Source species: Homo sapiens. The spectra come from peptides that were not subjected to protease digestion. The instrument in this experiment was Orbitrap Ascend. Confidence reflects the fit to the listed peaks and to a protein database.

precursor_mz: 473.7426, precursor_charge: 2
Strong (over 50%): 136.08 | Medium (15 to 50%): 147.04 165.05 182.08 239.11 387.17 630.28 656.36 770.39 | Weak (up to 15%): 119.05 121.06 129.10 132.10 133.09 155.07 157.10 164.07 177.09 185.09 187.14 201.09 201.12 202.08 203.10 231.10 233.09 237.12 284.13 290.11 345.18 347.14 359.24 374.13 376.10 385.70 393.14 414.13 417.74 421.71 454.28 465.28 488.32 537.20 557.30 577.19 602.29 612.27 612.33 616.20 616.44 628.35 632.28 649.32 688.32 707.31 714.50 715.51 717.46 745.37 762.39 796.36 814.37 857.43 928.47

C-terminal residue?
It is alanine (A).

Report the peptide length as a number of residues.
Length: 9 residues.

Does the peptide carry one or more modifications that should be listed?
No modifications to list.

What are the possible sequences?
SPLRMANSA
Posterior probability: 99%

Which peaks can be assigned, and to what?
ion	m/z
a(2)	157.10
y(2)	177.09
b(2)	185.09
b(7)^2	385.70
y(8)-NH3^2	421.71
b(4)	454.28
y(6)-NH3	632.28
y(6)	649.32
b(6)	656.36
y(7)-NH3	745.37
y(7)	762.39
b(7)	770.39
b(8)	857.43